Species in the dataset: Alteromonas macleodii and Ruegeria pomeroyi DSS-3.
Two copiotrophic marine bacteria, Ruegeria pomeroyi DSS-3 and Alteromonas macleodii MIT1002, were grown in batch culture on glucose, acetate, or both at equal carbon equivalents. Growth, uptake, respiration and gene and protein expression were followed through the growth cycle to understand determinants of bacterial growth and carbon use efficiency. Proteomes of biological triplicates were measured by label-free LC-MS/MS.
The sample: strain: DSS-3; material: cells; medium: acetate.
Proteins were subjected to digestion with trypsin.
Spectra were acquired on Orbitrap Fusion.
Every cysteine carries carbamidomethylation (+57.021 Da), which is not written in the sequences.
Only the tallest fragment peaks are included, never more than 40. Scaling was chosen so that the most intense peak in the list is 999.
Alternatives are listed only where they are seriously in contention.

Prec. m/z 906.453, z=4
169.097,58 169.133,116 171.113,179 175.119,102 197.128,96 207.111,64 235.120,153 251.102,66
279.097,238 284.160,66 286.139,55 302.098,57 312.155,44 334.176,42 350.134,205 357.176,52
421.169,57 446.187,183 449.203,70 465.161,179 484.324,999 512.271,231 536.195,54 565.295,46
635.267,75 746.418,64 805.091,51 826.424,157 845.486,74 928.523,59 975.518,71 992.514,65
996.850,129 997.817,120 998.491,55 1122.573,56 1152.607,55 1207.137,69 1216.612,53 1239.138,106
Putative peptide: VAYDADPVSLDPHEQLSGGTLQLSHM[Oxidation]VFDPLVR (0.90)
Modified residues: oxidation on M26 | Chemical formula: C160H248N42O52S | Monoisotopic mass: 3621.7773 Da | Matched intensity: 82% | Bonds covered: 12 of 32 | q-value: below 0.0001 | Protein's organism: Ruegeria pomeroyi | Measured neutral mass: 3621.783 Da | Order not shown by the fragments: V1-A2, A5-D6, P7-D11, P12-L23, F28-D29, P30-V32
Annotated peaks: 169.133 [internal PV-CO], 171.113 [b2], 175.119 [y1], 197.128 [internal PV], 235.120 [internal PH], 251.102 [internal YD-CO], 279.097 [internal YD], 284.160 [internal PVS], 302.098 [internal DAD], 312.155 [internal DPV], 334.176 [b3], 350.134 [internal AYD], 421.169 [internal AYDA], 449.203 [b4], 465.161 [internal YDAD], 484.324 [y4], 512.271 [internal PVSLD], 565.295 [y9++], 635.267 [b6], 746.418 [y6], 826.424 [y22+++], 845.486 [y7], 928.523 [y8-CH4SO], 992.514 [y8], 996.850 [y27+++], 1152.607 [y10-CH4SO], 1207.137 [y22-CH4SO++], 1216.612 [y10], 1239.138 [y22++]